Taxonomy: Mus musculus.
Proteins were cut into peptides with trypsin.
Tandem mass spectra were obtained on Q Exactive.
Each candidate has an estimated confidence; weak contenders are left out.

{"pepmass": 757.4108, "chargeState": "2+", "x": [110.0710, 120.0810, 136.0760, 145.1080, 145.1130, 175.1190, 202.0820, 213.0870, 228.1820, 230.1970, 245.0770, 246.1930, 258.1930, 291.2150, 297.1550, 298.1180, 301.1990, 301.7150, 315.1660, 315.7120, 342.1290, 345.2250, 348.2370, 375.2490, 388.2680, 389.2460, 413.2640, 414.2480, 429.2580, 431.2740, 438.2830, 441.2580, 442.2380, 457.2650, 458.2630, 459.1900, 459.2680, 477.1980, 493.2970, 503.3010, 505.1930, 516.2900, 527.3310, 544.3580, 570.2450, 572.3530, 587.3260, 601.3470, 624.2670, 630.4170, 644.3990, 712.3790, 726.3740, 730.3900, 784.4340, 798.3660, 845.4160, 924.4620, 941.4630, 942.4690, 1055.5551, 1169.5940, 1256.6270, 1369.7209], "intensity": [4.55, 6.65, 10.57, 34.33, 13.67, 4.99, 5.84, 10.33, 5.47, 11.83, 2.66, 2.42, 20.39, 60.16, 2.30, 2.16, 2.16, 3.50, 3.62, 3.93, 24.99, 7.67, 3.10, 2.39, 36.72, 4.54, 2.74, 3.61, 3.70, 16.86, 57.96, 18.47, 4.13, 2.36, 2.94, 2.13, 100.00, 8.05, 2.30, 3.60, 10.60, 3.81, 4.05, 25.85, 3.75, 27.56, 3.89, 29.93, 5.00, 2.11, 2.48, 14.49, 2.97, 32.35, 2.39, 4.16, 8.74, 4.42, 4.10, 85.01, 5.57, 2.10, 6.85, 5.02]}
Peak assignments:
120.0810	imm F
136.0760	imm Y
145.1080	intact tag
202.0820	internal-SN
213.0870	internal-PD
230.1970	a1+
245.0770	internal-DE
258.1930	b1+
291.2150	y1+
297.1550	internal-SNI-H2O
315.1660	internal-SNI
342.1290	internal-PDE
345.2250	b2+
431.2740	a3+
438.2830	y2+
441.2580	b3-H2O+
442.2380	b3-NH3+
459.2680	b3+
505.1930	internal-PDEY
544.3580	a4+
572.3530	b4+
601.3470	y3+
712.3790	y4-H2O+
730.3900	y4+
784.4340	b6+
845.4160	y5+
924.4620	y6-H2O+
942.4690	y6+
1055.5551	y7+
1169.5940	y8+
1256.6270	y9+
Proposed sequence: [iTRAQ4plex]-ISNIPDEYFK[iTRAQ4plex] (confidence 99%)
PTMs: an iTRAQ 4-plex tag on the N-terminus and an iTRAQ 4-plex tag on K10
Calculated monoisotopic mass: 1512.8068 Da
Precursor error: +0.2 ppm
Cleavages seen: 9 of 9
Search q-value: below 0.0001
Protein: Lumican (Lum, P51885)
Neutral mass: 1512.807 Da
Order not fixed by the main ion series: none